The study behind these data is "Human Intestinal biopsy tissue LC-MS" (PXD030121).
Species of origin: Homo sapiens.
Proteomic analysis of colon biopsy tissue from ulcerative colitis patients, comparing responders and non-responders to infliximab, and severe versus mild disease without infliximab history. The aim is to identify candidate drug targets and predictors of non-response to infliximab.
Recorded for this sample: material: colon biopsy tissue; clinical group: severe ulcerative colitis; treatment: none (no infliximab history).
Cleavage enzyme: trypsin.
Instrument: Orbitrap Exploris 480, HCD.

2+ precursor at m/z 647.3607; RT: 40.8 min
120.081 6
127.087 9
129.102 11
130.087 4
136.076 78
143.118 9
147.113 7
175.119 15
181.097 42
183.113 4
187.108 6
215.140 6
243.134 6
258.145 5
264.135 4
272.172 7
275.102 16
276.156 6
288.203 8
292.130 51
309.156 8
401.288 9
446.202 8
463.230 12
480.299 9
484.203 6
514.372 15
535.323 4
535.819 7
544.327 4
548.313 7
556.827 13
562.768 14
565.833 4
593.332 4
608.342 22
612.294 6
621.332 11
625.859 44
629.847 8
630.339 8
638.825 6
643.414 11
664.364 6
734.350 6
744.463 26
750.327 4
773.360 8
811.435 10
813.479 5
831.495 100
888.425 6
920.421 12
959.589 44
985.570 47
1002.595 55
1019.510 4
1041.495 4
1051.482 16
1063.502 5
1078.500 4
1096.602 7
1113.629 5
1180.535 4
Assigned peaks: 175.119 y1 +R | 288.203 y2 +I | 401.288 y3 +L | 514.372 y4 +L | 643.414 y5 +E | 744.463 y6 +T | 831.495 y7 +S | 1002.595 y8 +K[+43.0058] | 565.833 y9²⁺ +Q | 292.130 b2 +YQ | 463.230 b3 +K[+43.0058] | 813.479 y7-H2O | 985.570 y8-NH3 | 1113.629 y9-NH3 | 556.827 y9-H2O²⁺ | 275.102 b2-NH3 | 446.202 b3-NH3 | 264.135 a2 | 215.140 internal EL-CO | 243.134 internal EL | 136.076 Y immonium
Call: YQK[+43.0058]STELLIR
Est. probability: 0.90
Elemental formula: C57H96N16O18 | Precursor mass error: -1.5 ppm | Cleavages seen: 9 of 9 | Observed mass: 1292.707 Da